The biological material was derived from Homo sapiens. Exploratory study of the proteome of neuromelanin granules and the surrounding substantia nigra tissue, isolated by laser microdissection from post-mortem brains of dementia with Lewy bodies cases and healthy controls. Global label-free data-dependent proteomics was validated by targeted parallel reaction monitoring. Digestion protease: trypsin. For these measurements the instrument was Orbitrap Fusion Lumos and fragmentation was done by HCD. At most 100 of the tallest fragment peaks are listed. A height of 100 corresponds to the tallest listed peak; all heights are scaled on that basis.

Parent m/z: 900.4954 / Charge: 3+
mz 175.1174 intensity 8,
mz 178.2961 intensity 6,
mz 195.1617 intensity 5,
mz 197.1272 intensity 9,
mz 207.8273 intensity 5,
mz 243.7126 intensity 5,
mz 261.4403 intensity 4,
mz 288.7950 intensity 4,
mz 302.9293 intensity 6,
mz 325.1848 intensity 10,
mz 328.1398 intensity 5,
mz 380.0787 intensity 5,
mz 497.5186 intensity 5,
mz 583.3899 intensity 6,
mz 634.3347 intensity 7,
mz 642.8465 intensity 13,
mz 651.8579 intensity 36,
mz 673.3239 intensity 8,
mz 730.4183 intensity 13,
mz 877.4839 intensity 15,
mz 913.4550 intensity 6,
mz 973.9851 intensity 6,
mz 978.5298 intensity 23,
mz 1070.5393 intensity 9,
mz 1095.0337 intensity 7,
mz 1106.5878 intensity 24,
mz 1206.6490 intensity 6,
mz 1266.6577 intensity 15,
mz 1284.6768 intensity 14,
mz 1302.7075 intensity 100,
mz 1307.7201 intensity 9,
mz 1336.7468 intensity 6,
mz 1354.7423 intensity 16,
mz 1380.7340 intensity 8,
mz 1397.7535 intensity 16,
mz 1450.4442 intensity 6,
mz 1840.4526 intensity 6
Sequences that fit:
#1 KLLEGEENR[Deamidated]ITIPVQTFSNLQIR (confidence 40%)
Observed mass: 2698.464 Da
Explained peaks: y1 at 175.12; int. PV at 197.13; int. PVQ at 325.18; y11++ at 651.86; y6 at 730.42; y7 at 877.48; b8 at 913.46; y8 at 978.53; b9 at 1070.54; y9 at 1106.59; b11-H2O at 1266.66; b11 at 1284.68; y11 at 1302.71; b12-NH3 at 1380.73; b12 at 1397.75